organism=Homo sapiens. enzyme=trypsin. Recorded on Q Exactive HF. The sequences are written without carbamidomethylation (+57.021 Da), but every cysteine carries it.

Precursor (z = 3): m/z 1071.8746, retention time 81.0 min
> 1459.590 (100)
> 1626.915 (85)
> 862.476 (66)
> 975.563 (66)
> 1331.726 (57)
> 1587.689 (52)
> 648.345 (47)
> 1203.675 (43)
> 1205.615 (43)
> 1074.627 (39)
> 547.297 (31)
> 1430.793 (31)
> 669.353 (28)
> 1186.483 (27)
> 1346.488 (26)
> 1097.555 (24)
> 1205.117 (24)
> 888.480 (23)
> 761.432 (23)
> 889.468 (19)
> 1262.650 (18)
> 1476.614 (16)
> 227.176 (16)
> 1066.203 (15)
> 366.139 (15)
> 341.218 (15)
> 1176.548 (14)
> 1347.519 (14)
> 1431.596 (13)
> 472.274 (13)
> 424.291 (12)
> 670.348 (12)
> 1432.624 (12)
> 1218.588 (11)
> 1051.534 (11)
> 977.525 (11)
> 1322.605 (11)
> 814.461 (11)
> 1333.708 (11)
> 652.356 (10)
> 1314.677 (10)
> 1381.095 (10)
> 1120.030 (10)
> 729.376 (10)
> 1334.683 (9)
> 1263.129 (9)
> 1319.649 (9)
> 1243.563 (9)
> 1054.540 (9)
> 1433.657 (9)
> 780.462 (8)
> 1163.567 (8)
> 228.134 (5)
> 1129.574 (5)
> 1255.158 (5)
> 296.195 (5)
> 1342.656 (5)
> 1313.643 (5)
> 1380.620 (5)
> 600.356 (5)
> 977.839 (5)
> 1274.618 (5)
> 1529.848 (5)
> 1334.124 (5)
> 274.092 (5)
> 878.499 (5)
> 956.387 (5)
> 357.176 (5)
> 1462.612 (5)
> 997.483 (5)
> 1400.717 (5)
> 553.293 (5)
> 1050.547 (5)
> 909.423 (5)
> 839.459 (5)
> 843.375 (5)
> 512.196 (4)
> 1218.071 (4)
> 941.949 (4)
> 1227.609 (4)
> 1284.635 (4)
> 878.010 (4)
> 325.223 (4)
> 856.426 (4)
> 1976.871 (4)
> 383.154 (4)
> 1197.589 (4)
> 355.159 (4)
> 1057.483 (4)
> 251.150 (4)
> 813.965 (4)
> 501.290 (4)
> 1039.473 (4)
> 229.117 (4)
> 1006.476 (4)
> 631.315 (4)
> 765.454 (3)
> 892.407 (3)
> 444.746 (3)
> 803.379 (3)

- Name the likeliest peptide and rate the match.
  1) (pyro)-QGDVECQRTECIKPVVQEVLTITPFQR (99%)

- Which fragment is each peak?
  228.134 int. VQ, 229.117 int. VE, 296.195 int. PVV, 325.223 int. KPV, 355.159 a_4, 357.176 int. VQE, 383.154 b_4, 424.291 int. KPVV, 512.196 b_5, 547.297 y_4, 553.293 int. PVVQE, 631.315 y_5-NH3, 648.345 y_5, 761.432 y_6, 813.965 y_14^2, 862.476 y_7, 878.010 y_15^2, 892.407 b_15^2, 941.949 b_16^2, 956.387 b_8, 975.563 y_8, 1066.203 precursor-NH3^3, 1074.627 y_9, 1120.030 b_19^2, 1176.548 b_20^2, 1186.483 b_10, 1203.675 y_10, 1218.071 b_21-H2O^2, 1218.588 b_21-NH3^2, 1274.618 b_22-H2O^2, 1331.726 y_11, 1346.488 b_11, 1430.793 y_12, 1431.596 a_12, 1459.590 b_12, 1529.848 y_13, 1587.689 b_13, 1626.915 y_14

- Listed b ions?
  b4, b5, b8, b10, b11, b12, b13, b15, b16, b19 and b20.

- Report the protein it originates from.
  Complement component C6 (C6, P13671), residues 694 to 720.